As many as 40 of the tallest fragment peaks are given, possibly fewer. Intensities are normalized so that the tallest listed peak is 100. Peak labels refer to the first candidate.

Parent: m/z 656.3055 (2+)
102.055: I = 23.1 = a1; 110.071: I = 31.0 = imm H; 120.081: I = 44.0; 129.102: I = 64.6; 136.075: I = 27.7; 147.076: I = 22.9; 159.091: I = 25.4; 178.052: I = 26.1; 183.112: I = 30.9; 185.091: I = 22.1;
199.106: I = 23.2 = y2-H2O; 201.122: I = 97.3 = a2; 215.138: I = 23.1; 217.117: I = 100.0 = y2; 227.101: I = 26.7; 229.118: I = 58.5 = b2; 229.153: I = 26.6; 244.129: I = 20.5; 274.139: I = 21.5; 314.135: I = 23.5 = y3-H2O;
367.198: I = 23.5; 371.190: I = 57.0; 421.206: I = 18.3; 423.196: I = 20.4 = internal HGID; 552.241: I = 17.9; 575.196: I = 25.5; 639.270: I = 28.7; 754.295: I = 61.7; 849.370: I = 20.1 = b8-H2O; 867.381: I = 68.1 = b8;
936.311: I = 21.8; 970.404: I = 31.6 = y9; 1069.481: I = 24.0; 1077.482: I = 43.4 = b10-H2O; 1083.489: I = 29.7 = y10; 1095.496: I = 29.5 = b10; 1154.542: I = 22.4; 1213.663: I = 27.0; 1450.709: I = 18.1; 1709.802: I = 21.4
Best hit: EVISDEHGIDPT, probability 90%
Monoisotopic mass: 1310.5990 Da; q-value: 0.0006

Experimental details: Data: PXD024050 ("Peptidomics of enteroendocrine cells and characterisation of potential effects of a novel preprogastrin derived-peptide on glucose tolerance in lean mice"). This sample is of Mus musculus origin. Protease digestion: not performed. Instrument for these spectra: Q Exactive.